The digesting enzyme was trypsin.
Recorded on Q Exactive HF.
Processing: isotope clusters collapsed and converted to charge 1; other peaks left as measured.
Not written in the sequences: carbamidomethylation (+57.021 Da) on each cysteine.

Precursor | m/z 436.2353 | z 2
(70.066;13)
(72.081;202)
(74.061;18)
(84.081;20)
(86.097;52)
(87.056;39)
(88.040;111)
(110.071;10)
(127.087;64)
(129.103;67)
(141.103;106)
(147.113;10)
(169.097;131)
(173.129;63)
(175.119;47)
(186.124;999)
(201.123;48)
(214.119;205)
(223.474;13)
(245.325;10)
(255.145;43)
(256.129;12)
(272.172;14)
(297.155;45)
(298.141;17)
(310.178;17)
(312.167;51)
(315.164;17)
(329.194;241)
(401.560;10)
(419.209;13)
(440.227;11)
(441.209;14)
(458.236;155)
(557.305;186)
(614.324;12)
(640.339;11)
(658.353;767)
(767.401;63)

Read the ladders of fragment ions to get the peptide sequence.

Precursor (2+) at m/z 436.2353: neutral mass 870.456 Da.

Here is the y series, read from the C-terminus and starting from water plus a proton (19.018):
y1 175.119: +156.101 = R
y2 272.172: +97.053 = P
y3 329.194: +57.022 = G
y4 458.236: +129.042 = E
y5 557.305: +99.069 = V
y6 658.353: +101.048 = T
Subtract the last y ion from the whole peptide (MH+): 213.11 = a gap that fits G + R, or N + V (order open)

b series read N-terminus first; origin at a proton (1.007):
b2 214.119: +213.112 = a gap that fits G + R, or N + V (order open)
b3 315.164: +101.045 = T

Result: <213.112>TVEGPR, incomplete where a mass is shown.

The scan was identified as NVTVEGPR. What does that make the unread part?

- NV: calculated 213.111, observed 213.112
The whole peptide comes to 870.456 Da, against 870.456 measured.

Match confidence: very strong
Matched peaks: 70.07: immonium P, 72.08: immonium V, 74.06: immonium T, 87.06: a1, 173.13: int. VT-28, 175.12: y1, 186.12: a2, 201.12: int. VT, 214.12: b2, 255.15: y2-17, 272.17: y2, 297.16: b3-18, 298.14: b3-17, 312.17: y3-17, 315.16: b3, 329.19: y3, 440.23: y4-18, 441.21: y4-17, 458.24: y4, 557.31: y5, 640.34: y6-18, 658.35: y6